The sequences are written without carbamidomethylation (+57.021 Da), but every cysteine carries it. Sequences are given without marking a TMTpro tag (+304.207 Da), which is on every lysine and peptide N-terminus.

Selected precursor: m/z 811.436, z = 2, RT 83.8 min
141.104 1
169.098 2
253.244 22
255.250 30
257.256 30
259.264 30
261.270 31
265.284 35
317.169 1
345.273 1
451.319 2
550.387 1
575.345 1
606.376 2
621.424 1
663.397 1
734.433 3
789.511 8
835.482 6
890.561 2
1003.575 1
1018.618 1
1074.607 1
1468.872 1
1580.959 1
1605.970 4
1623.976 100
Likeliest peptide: AQAWCYSK (0.90)
Mods: only the fixed ones
Molecular formula: C61[13C]14H114N14[15N]4O19S
Intensity explained: 1%
Source protein: Ras-related protein Rab-7a (Rab7a, G3HID1)
Location: 139-146
Stretches of unproven order: A1-A3, W4-S7
Fragment matches:
y1: 451.319
b3: 575.345

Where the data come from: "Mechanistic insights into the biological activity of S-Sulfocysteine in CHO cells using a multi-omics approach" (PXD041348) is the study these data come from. Organism of origin: Cricetulus griseus. Sample conditions: run type: fraction series; strain: CHO-K1 GS; material: cells; extract: tryptic peptides, high pH reversed-phase fraction; fraction: fraction 4. The protease here was trypsin. Recorded on timsTOF Pro.